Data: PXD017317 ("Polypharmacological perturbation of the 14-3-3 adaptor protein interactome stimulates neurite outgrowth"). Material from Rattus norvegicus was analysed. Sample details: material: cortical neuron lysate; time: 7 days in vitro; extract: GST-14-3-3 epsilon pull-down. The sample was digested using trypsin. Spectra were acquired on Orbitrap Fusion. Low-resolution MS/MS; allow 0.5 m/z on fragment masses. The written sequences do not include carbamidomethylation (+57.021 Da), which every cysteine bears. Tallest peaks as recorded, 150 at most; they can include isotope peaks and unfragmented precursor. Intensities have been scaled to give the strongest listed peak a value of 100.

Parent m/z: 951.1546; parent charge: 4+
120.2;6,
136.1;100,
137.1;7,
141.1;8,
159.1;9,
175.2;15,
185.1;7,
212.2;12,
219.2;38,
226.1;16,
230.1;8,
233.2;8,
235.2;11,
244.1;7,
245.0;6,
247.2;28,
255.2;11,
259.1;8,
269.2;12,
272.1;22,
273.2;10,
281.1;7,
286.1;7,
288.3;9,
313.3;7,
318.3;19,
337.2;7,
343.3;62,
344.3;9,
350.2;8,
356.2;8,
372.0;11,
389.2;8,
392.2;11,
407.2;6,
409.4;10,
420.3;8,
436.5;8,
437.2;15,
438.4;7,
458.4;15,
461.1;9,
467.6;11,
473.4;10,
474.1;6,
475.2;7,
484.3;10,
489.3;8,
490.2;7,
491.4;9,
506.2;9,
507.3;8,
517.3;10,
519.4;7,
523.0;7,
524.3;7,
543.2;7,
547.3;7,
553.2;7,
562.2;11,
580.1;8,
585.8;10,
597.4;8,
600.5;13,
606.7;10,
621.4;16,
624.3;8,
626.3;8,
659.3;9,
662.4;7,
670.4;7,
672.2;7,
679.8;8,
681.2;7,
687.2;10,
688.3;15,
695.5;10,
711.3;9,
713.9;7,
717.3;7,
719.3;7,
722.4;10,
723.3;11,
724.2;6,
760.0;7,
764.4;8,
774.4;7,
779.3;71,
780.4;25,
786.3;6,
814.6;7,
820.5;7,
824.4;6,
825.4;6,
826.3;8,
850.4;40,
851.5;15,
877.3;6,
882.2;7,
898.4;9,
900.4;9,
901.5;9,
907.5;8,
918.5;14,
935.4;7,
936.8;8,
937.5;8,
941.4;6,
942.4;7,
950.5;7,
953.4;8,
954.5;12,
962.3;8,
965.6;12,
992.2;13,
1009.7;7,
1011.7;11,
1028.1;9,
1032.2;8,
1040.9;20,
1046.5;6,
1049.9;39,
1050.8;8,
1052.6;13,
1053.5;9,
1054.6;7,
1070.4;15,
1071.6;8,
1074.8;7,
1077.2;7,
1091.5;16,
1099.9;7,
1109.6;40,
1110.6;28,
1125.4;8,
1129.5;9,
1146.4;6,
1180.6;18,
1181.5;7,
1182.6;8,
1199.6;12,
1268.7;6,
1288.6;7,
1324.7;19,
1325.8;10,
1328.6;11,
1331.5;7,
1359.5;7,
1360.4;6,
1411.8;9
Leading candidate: FVAYDDDDEEENYVPAGPNSYSGSAGTTAGTYDAPR (confident)
Monoisotopic mass: 3800.5874 Da
Error: +0.5 ppm
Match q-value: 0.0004
Neutral mass: 3800.589 Da
Residues whose order the peaks leave open: F1-V2, Y4-D6, N12-V14, P15-Y21, G23-S24
Matched peaks: imm. Y 136.1, y7 779.3, y3 343.3, y11 1109.6, y8 850.4, y22²⁺ 1049.9, a2 219.2, b2 247.2, y11 M+1 1110.6, y7 M+1 780.4, y2 272.1, y14 1324.7, b3 318.3, y12 1180.6, y5 621.4, y11-H2O 1091.5, y4 458.4, y8 M+1 851.5, b9 1070.4, y1 175.2, y10 1052.6, y20²⁺ or b17²⁺ 965.6, b10 1199.6, b11 1328.6, y2-NH3 255.2, y14 M+1 1325.8, y6 722.4, y10 M+1 1053.5, b6 711.3, y15 1411.8, b7 826.3, b9 M+1 1071.6, b8 941.4